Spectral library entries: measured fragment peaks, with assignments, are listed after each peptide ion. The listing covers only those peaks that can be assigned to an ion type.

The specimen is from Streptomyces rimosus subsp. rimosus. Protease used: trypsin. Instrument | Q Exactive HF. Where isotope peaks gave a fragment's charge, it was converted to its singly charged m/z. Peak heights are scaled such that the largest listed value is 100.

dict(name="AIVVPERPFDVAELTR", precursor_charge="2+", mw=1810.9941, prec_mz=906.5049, msms=[(157.13, 1, "a2"), (175.12, 5, "y1"), (185.13, 3, "b2"), (284.20, 4, "b3"), (389.25, 1, "y3"), (688.40, 6, "y6"), (706.38, 1, "y12-H2O^2+"), (1047.55, 2, "y9"), (1124.61, 6, "b10"), (1203.65, 2, "y10"), (1412.72, 5, "y12-NH3"), (1423.77, 1, "b13"), (1429.75, 2, "y12"), (1812.00, 100, "p")])
Conf.: 0.99

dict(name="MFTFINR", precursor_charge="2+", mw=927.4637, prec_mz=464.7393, msms=[(74.06, 8, "immonium T"), (86.10, 58, "immonium L/I"), (104.05, 89, "immonium M"), (112.09, 2, "immonium R-NH3"), (120.08, 45, "immonium F"), (158.09, 6, "y1-NH3"), (175.12, 26, "y1"), (221.13, 11, "internal-FT-CO"), (228.13, 8, "internal-IN"), (249.12, 10, "internal-FT"), (251.12, 100, "a2"), (272.14, 11, "y2-NH3"), (279.12, 10, "b2"), (289.16, 12, "y2"), (362.15, 2, "b3-H2O"), (380.16, 5, "b3"), (385.22, 6, "y3-NH3"), (402.25, 17, "y3"), (549.31, 36, "y4"), (650.36, 95, "y5"), (779.41, 14, "y6-H2O"), (797.43, 28, "y6")])
Conf.: 0.99

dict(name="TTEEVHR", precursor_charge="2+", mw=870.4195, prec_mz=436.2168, msms=[(72.08, 34, "immonium V"), (74.06, 89, "a1"), (84.04, 12, "immonium E-H2O"), (102.06, 13, "immonium E"), (110.07, 61, "immonium H"), (112.09, 22, "immonium R-NH3"), (175.11, 48, "a2"), (175.12, 93, "y1"), (185.09, 34, "b2-H2O"), (203.10, 65, "b2"), (312.18, 36, "y2"), (326.17, 16, "y5-H2O^2+"), (376.68, 23, "y6-H2O^2+"), (385.69, 21, "y6^2+"), (411.25, 41, "y3"), (540.29, 66, "y4"), (669.33, 100, "y5")])
Conf.: 0.99

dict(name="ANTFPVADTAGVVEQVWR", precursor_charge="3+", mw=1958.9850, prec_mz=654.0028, msms=[(155.08, 8, "internal-TA-H2O"), (159.09, 17, "immonium W"), (169.06, 6, "b2-NH3"), (169.13, 29, "internal-PV-CO"), (171.11, 6, "internal-VA"), (173.09, 10, "internal-TA"), (175.12, 37, "y1"), (186.09, 25, "b2"), (187.07, 6, "internal-AD"), (197.13, 25, "internal-PV"), (199.07, 6, "internal-DT-H2O"), (199.14, 6, "internal-VV"), (201.12, 23, "internal-VE-CO"), (217.08, 7, "internal-DT"), (229.12, 14, "internal-VE"), (268.17, 10, "internal-PVA"), (269.13, 27, "b3-H2O"), (270.11, 6, "b3-NH3"), (287.14, 26, "b3"), (344.17, 8, "y2-NH3"), (357.18, 8, "internal-VEQ"), (361.20, 27, "y2"), (383.19, 25, "internal-PVAD"), (416.19, 12, "b4-H2O"), (460.27, 13, "y3"), (588.33, 46, "y4"), (717.37, 81, "y5"), (816.44, 100, "y6"), (915.50, 17, "y7"), (972.53, 68, "y8"), (1027.49, 8, "b11-H2O"), (1043.57, 19, "y9"), (1144.61, 13, "y10"), (1259.64, 9, "y11"), (1330.68, 27, "y12")])
Conf.: 0.99